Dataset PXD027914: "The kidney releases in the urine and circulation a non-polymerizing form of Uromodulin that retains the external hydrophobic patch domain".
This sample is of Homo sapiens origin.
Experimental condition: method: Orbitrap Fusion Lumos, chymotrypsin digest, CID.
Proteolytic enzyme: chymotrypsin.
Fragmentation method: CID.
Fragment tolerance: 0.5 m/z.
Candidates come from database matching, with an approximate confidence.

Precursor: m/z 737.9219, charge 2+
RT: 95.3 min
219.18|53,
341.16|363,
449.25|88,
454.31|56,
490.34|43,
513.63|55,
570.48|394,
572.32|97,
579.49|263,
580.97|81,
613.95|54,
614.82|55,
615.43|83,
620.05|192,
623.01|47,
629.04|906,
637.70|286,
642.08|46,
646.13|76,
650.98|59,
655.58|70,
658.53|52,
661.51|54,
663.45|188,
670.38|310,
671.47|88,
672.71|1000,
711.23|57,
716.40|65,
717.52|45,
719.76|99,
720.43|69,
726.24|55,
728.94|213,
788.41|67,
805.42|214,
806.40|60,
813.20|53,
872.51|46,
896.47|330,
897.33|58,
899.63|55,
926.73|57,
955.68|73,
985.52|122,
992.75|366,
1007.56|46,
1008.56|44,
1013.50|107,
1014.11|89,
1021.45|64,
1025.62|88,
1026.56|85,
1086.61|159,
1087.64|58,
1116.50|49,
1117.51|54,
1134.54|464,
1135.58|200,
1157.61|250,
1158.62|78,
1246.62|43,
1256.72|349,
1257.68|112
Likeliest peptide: ALLETSEKITAVSL [99%]
Error: +0.2 ppm | Share of listed intensity explained: 41% | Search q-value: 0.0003 | Protein's organism: Homo sapiens | Precursor neutral mass: 1473.829 Da | Peptide ends: one end was not made by the enzyme
Labelled peaks: b13^2+ 672.71, b12^2+ 629.04, b12 1256.72, b11^2+ 579.49, b11 1157.61, parent-H2O^2+ 728.94, b10 1086.61, b9 985.52, b12 isotope 1257.68, b6 615.43, b11 isotope 1158.62, y12^2+ 646.13, a7 716.40, b10 isotope 1087.64, b7-H2O 726.24, y2 219.18, b8 872.51, y5 490.34